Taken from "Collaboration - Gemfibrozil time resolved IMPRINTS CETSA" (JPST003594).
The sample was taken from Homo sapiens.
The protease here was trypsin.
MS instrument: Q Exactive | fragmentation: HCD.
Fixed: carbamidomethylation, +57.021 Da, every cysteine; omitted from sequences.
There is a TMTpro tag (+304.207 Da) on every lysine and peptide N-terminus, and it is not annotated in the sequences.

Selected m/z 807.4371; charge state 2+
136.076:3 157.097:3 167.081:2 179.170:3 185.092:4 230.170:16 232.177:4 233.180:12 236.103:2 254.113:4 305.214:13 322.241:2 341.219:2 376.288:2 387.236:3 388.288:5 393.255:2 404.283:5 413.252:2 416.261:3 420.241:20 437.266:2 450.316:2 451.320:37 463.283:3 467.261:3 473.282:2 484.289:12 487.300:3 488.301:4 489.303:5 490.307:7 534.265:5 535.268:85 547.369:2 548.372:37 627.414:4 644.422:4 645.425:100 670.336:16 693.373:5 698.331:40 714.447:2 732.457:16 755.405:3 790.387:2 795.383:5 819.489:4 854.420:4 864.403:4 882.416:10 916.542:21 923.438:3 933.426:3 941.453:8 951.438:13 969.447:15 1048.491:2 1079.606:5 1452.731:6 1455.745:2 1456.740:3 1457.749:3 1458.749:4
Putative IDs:
1. DDYPSSPPK: 0.99
Modified residues: only the fixed ones; Formula: C60[13C]14H114N12[15N]4O23; Calculated monoisotopic mass: 1612.8594 Da; Precursor mass error: +0.2 ppm; Intensity explained: 75%; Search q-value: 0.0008; From protein: SUMO-conjugating enzyme UBC9 (UBE2I, P63279); Protein positions: 66-74; Protein's organism: Homo sapiens; Measured neutral mass: 1612.860 Da; Stretches of unproven order: none
Annotated peaks: imm(Y) at 136.076 | PS-CO internal at 157.097 | PS-H2O internal at 167.081 | PS internal at 185.092 | cleaved tag at 305.214 | b1 at 420.241 | y1 at 451.320 | b2 at 535.268 | y2 at 548.372 | y3-H2O at 627.414 | y3 at 645.425 | a3 at 670.336 | b3 at 698.331 | y4-H2O at 714.447 | y4 at 732.457 | b4 at 795.383 | y5 at 819.489 | a5 at 854.420 | b5-H2O at 864.403 | b5 at 882.416 | y6 at 916.542 | a6 at 941.453 | b6-H2O at 951.438 | b6 at 969.447 | b7-H2O at 1048.491 | y7 at 1079.606